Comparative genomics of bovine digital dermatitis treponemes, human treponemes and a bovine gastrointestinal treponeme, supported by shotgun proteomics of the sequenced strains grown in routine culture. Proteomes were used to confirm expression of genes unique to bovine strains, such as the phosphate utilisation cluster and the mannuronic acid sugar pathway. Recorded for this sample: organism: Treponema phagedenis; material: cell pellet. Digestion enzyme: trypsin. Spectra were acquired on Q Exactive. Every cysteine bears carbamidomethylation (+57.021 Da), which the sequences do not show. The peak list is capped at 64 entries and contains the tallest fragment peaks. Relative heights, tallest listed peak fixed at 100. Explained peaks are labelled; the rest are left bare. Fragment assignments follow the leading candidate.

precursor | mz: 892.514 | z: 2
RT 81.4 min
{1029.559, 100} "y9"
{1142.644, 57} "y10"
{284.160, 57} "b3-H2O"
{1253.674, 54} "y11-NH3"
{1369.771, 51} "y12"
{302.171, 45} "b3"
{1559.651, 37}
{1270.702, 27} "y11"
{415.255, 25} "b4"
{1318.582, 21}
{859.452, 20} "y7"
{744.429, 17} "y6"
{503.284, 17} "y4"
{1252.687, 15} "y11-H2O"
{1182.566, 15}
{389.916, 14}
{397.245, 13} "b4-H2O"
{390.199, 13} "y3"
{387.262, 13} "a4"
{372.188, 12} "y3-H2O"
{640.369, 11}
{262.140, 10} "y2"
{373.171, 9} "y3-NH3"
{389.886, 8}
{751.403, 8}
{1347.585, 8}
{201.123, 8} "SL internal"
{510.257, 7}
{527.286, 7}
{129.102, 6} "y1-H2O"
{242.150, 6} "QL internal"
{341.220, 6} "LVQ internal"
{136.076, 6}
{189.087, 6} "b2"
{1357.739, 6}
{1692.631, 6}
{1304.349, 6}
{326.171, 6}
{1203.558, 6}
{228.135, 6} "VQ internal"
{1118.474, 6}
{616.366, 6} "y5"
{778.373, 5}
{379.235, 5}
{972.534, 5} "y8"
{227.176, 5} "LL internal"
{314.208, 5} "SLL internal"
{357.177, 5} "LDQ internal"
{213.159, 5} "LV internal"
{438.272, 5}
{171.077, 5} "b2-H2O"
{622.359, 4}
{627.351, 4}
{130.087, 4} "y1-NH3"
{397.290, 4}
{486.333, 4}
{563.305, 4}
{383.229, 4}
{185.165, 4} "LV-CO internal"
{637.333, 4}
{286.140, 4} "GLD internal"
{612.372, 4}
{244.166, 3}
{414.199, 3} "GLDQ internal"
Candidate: TSLLVQLGLDQLLQDK (99%)
PTMs: none
Molecular formula: C79H138N20O26
Share of listed intensity explained: 74%
Bond coverage: 13 of 15
Protein: Uncharacterized protein (FUT82_09835, A0A0B7GVI6)
Location: 40-55
Neutral mass: 1783.013 Da
Residues the ladder does not order: T1-S2, D15-K16